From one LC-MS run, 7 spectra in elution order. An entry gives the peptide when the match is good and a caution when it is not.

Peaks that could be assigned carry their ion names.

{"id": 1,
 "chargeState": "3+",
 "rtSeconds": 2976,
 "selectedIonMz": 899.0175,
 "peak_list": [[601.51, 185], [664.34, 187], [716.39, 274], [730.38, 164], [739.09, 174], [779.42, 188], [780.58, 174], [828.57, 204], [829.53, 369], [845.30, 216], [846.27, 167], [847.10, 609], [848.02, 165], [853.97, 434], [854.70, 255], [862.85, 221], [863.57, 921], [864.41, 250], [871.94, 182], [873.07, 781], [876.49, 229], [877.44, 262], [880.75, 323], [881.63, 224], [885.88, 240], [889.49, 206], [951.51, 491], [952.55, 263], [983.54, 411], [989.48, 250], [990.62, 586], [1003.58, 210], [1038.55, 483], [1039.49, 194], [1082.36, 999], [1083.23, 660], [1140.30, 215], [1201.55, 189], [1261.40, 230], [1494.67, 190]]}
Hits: unassigned

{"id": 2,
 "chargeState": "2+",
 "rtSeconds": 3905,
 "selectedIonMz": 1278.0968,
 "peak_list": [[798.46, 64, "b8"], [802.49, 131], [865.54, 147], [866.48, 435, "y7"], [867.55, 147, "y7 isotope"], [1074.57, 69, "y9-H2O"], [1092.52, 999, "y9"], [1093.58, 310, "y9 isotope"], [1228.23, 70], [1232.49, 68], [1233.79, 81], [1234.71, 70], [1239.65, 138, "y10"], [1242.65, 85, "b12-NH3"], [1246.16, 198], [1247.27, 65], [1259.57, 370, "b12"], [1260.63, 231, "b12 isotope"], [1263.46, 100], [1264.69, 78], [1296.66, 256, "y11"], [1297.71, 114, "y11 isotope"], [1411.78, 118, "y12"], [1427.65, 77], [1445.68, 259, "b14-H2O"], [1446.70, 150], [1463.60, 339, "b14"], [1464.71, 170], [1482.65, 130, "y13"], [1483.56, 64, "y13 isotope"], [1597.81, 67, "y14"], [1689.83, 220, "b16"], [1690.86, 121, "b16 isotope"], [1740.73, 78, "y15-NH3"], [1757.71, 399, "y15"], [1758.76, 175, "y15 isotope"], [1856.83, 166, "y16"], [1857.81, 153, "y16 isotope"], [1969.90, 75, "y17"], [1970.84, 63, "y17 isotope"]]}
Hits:
* LGQSVTLVC[Carbamidomethyl]DADGFPEPTM[Oxidation]SWTK, probability 90%
Error: +2.8 ppm
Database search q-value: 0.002
From protein: Neural cell adhesion molecule 1 (Ncam1, P13595)
Peptide ends: one end was not made by the enzyme
Order taken from the database: L1-T6, P15-E16, P17-K23

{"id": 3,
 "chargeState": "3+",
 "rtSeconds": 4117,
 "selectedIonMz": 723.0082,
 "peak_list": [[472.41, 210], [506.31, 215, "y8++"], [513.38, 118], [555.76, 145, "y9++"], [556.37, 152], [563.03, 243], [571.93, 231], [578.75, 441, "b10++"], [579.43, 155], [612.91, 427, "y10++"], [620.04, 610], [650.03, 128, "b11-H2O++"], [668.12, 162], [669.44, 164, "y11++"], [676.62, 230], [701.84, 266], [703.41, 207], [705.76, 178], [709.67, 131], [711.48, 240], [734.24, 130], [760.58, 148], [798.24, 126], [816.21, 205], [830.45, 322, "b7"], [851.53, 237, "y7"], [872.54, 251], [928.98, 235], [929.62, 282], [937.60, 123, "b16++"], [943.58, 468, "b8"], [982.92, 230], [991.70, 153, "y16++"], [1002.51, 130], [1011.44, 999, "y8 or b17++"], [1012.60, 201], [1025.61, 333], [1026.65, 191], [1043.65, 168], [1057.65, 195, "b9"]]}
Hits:
* GQC[Carbamidomethyl]DLE[Methyl]LINVC[Carbamidomethyl]NENSLFK, probability 20%
* GQC[Carbamidomethyl]D[Methyl]LELINVC[Carbamidomethyl]NENSLFK, probability 15%
The doubt is over which residue is modified.

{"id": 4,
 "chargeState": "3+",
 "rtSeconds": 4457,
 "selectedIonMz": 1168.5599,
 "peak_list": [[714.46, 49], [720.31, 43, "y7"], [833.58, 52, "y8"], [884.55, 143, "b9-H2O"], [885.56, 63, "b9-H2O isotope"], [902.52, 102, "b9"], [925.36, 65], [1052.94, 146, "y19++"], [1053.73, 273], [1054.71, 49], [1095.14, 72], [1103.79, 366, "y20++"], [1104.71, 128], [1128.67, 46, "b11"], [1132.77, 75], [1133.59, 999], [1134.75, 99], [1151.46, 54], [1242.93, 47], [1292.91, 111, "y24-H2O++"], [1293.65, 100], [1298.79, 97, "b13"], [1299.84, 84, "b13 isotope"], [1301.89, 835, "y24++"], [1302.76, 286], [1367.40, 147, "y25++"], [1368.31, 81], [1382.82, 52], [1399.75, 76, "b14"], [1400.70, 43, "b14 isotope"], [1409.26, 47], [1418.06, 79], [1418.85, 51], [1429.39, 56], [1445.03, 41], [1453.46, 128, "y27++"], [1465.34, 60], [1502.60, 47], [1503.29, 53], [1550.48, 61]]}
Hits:
* VTEAVVATMPEGLTPD[Methyl]LVQEAC[Carbamidomethyl]ESELNEATGTK, probability 15%
* VTEAVVATMPEGLTPDLVQE[Methyl]AC[Carbamidomethyl]ESELNEATGTK, probability 10%
* VTEAVVATMPEGLTPDLVQEAC[Carbamidomethyl]E[Methyl]SELNEATGTK, probability 5%
* VTEAVVATMPEGLTPDLVQEAC[Carbamidomethyl]ESE[Methyl]LNEATGTK, probability 5%
The doubt is over which residue is modified.

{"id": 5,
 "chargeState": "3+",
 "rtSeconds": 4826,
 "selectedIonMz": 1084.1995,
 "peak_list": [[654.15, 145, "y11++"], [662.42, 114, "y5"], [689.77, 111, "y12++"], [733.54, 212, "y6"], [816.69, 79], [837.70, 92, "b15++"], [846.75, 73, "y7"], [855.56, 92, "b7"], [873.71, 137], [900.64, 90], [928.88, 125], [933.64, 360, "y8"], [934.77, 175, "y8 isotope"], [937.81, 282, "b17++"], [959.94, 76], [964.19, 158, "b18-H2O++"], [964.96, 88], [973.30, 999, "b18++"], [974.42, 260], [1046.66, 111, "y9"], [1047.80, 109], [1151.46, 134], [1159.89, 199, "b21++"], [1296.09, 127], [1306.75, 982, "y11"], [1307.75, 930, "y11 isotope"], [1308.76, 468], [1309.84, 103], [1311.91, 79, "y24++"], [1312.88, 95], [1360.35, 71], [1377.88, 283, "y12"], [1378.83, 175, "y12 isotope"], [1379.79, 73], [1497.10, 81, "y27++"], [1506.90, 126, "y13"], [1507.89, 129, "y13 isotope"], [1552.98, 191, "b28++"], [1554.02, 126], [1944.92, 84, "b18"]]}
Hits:
* EEIKEPESFNAAAQEAEAPYISIAC[Propionamide]DLIK, probability 35%

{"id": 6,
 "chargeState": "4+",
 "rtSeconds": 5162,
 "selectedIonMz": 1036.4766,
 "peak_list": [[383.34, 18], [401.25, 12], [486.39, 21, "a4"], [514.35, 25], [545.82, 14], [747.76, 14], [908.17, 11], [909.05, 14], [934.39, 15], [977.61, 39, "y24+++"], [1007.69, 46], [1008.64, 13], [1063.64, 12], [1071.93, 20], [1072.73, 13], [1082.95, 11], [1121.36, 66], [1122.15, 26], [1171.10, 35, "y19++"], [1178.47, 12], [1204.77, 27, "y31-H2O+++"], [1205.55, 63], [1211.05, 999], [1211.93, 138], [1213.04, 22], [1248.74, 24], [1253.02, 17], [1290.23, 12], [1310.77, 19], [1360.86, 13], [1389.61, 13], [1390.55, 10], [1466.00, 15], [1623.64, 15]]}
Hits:
* LTWIPGDDNNSPITDYVVQFEEDQ[Deamidated]FQPGVWHDHSR, probability 45%
* LTWIPGDDNNSPITDYVVQFEEDQFQ[Deamidated]PGVWHDHSR, probability 25%
* LTWIPGDDNNSPITDYVVQ[Deamidated]FEEDQFQPGVWHDHSR, probability 10%
The doubt is over which residue is modified.

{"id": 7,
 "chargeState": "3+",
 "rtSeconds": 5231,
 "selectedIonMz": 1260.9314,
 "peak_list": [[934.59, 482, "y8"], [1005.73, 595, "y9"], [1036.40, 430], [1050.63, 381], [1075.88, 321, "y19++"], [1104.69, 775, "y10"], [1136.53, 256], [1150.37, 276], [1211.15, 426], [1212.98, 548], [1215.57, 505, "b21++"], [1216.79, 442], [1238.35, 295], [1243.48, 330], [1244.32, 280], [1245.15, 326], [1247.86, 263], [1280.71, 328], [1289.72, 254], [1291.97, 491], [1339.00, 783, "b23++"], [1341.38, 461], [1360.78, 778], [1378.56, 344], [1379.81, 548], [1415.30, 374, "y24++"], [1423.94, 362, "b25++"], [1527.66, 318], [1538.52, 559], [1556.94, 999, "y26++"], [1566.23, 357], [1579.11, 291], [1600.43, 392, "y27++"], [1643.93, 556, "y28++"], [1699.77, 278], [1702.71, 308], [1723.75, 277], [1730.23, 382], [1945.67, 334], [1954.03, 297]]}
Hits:
* DSYGASSPWC[Carbamidomethyl]DYQLRPNFTIAM[Oxidation]VVAPELFTAEK via the M+1 peak, probability 85%
From protein: Glycogen debranching enzyme (Agl, F8VPN4)
Order taken from the database: D1-A5, P8-W9, C10-L14, R15-A21, M22-V23, P26-K33

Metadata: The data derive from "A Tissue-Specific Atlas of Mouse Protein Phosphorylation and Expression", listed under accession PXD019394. Species of origin: Mus musculus. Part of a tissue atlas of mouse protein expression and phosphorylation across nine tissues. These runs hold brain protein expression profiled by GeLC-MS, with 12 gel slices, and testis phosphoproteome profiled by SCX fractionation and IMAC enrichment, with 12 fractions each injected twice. Tissue protein extracts separated by SDS-PAGE (65 µg), gel slices digested in-gel with trypsin; phosphopeptides enriched by SCX fractionation and IMAC; LC-MS/MS on LTQ-Velos-Orbitrap. Conditions of this sample: run type: fraction series; material: brain; extract: whole proteome, in-gel tryptic digest; fraction: 3. The digesting enzyme was trypsin. Fragmentation was carried out by CID. Expect fragment mass errors of up to 0.5 m/z.